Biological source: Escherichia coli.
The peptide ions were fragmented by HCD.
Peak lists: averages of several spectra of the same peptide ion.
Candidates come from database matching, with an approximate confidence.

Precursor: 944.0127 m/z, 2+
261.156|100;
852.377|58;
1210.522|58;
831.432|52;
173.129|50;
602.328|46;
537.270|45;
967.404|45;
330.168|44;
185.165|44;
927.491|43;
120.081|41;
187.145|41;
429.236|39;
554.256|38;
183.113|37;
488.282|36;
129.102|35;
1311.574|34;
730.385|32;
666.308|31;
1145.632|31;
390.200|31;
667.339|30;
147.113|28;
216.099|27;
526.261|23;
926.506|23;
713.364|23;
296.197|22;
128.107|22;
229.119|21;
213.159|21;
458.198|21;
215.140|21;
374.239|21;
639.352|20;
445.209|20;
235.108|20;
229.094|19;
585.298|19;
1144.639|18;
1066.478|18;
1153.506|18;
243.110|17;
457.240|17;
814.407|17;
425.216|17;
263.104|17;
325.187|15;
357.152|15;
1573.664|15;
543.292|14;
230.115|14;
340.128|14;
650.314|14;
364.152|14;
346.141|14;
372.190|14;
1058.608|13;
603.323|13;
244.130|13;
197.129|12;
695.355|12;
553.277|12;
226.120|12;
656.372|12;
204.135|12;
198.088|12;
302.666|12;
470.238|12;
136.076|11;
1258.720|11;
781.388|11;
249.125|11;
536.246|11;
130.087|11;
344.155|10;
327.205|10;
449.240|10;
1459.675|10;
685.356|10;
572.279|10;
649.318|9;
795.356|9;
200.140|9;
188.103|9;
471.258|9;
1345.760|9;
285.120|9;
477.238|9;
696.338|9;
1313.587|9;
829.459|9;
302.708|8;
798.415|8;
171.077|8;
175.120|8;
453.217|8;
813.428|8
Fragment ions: y1 +K (147.113); y2 +N (261.156); y3 +I (374.239); y4 +N (488.282); y5 +N (602.328); y6 +Q (730.385); y7 +T (831.432); y10 +SLI (1144.639); b2 +VI (213.159); b3 +N (327.205); y1-H2O (129.102); y1-NH3 (130.087); y2-NH3 (244.130); y4-NH3 (471.258); y5-NH3 (585.298); y6-NH3 (713.364); y7-NH3 (814.407); y8-NH3 (927.491); b5-NH3 (526.261); a2 (185.165); internal TQN (344.155); internal QNN (357.152); internal ITQN (457.240); internal TQNN (458.198); internal QNNI (470.238); y5 M+1 (603.323)
Likeliest peptide: VINTN(+0.98)SLSLITQNNINK 55% / VIN(+0.98)TNSLSLITQNNINK 45%
Protein match: Flagellin (fliC, P04949)
Taxon: Escherichia coli